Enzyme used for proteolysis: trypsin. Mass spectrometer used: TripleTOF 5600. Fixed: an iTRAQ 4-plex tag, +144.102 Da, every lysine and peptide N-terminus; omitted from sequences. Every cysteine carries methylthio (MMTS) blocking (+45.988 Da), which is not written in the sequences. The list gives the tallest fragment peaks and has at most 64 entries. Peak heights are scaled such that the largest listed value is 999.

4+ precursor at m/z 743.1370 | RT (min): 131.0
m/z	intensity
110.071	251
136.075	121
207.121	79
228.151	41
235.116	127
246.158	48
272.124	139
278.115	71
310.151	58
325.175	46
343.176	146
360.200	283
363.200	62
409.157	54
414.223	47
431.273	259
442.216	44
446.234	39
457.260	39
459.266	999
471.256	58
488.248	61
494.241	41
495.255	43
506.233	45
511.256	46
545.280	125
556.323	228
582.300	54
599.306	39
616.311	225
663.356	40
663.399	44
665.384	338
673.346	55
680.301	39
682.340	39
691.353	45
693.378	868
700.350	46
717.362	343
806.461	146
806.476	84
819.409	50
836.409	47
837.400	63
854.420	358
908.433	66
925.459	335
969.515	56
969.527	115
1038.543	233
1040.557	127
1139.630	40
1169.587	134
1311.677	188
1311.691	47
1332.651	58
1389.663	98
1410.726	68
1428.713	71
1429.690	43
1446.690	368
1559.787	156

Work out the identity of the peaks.
488.248 y4; 545.280 y5 +G; 616.311 y6 +A; 717.362 y7 +T; 854.420 y8 +H; 925.459 y9 +A; 1038.543 y10 +L; 1169.587 y11 +M; 1332.651 y12 +Y; 1389.663 y13 +G; 1446.690 y14 +G; 1559.787 y15 +I; 246.158 b1 +T; 360.200 b2 +N; 459.266 b3 +V; 556.323 b4 +P; 693.378 b5 +H; 806.461 b6 +I; 969.527 b7 +Y; 1040.557 b8 +A; 1139.630 b9 +V; 1311.677 b11 +GD; 1410.726 b12 +V; 836.409 y8-18; 837.400 y8-17; 908.433 y9-17; 511.256 y10-17^2; 343.176 b2-17; 431.273 a3; 665.384 a5; 272.124 int(VGD); 278.115 int(GGY); 310.151 int(AHT); 582.300 int(PHIYA); 110.071 H immonium; 136.075 Y immonium

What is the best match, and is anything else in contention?
TNVPHIYAVGDVIGGYMLAHTAGQQGR
Conf.: near certain, 99%
Not ruled out: -